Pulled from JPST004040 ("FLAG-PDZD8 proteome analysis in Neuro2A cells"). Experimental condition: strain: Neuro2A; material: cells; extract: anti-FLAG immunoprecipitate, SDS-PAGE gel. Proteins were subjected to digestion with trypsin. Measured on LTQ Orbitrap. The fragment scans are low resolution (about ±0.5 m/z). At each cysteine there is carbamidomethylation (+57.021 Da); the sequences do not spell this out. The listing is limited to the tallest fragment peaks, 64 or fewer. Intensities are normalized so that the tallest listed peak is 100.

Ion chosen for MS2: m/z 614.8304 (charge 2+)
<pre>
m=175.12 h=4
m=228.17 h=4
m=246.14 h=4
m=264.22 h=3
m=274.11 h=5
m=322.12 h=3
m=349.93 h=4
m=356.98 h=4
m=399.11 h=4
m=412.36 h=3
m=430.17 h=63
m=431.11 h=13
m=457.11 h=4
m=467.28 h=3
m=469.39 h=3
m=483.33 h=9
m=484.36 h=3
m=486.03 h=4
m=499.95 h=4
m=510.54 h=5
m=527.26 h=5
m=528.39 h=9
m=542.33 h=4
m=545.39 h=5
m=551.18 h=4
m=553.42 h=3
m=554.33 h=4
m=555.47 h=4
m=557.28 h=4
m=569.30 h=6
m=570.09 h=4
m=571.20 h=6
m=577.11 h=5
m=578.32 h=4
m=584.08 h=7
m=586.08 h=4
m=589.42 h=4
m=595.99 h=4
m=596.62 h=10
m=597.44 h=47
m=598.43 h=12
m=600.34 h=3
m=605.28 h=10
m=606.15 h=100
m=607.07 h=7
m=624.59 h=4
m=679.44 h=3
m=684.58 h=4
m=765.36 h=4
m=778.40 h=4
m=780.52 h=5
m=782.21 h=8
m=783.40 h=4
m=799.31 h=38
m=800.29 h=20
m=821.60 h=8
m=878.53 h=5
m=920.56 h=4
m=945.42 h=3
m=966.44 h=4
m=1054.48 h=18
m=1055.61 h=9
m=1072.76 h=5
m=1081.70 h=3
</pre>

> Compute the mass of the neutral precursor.
It comes to 1227.646 Da, via (m/z − 1.00728) × 2.

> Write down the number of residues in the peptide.
It contains 10 residues.

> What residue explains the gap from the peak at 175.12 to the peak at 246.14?
Delta = 71.02; match: alanine (A) (residue mass 71.04).

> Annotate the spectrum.
175.12 [y1 +R], 246.14 [y2 +A], 430.17 [y4 +LA], 545.39 [y5 +D], 528.39 [b4], 799.31 [b6 +RD], 1054.48 [b9 +LAA], 228.17 [y2-H2O], 527.26 [y5-H2O], 274.11 [b2-H2O], 782.21 [b6-NH3], 966.44 [b8-NH3], 483.33 [b8-H2O(2+)], 606.15 [precursor-H2O(2+)], 431.11 [y4 M+1], 783.40 [b6-NH3 M+1], 800.29 [b6 M+1], 1055.61 [b9 M+1]

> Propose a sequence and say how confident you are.
QYVHRDLAAR [near certain, 99%]

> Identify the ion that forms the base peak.
Ion precursor-H2O(2+) is the peak at m/z 606.15: the whole peptide after loss of water.

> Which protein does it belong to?
Tyrosine-protein kinase JAK1 (Jak1, P52332), residues 997 to 1006.

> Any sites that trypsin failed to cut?
1; cleavage was missed after R5.

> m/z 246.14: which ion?
m/z 246.14 = y2; the last 2 residues (AR), charge 1+.